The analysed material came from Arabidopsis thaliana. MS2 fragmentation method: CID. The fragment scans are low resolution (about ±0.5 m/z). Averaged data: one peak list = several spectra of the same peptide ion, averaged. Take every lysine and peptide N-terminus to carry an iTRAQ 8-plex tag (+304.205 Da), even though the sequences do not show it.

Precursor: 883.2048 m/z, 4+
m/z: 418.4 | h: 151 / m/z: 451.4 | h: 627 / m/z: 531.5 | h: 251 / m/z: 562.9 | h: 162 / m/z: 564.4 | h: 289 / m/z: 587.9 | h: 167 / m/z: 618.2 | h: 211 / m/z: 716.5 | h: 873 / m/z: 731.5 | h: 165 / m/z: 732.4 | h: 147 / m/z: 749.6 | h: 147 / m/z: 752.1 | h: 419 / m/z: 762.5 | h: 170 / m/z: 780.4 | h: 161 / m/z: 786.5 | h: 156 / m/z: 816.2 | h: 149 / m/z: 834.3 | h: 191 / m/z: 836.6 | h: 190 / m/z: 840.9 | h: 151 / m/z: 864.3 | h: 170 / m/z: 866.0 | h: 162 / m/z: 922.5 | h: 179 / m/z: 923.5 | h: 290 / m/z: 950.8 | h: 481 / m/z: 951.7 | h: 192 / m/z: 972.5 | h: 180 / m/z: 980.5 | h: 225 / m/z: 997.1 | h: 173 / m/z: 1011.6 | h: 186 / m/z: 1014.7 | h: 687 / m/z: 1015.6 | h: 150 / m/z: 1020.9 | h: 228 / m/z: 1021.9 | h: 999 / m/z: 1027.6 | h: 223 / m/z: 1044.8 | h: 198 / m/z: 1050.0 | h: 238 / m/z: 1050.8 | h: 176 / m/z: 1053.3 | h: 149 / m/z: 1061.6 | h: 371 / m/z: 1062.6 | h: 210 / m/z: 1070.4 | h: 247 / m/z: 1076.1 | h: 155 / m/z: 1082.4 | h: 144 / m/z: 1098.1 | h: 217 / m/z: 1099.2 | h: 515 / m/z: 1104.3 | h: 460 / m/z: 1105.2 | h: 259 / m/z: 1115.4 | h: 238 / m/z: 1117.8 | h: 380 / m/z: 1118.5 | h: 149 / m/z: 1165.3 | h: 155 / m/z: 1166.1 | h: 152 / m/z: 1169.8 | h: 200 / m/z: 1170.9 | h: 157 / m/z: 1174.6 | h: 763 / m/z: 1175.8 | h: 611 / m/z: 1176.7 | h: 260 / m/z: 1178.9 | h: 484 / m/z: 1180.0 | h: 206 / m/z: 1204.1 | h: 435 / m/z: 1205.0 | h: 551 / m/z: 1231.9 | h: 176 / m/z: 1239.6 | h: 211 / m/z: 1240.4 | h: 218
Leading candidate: IAELSNEIQEAQNTMQELMSESGQLK [0.90]
Mods: only the fixed ones
Formula: C134[13C]14H249N39[15N]2O53S2
Theoretical neutral mass: 3528.7901 Da
Bond coverage: 16 of 25
Organism: Arabidopsis thaliana
Matched peaks:
ion	m/z
b1+	418.4
y1+	451.4
y2+	564.4
b3+	618.2
b4+	731.5
y4+	749.6
y5+	836.6
b14++	923.5
y14++	950.8
y15++	1014.7
y16++	1050.0
b16++	1053.3
b7+	1061.6
b7+ iso1	1062.6
b17++	1117.8
b8+	1174.6
y18++	1178.9
b19++	1239.6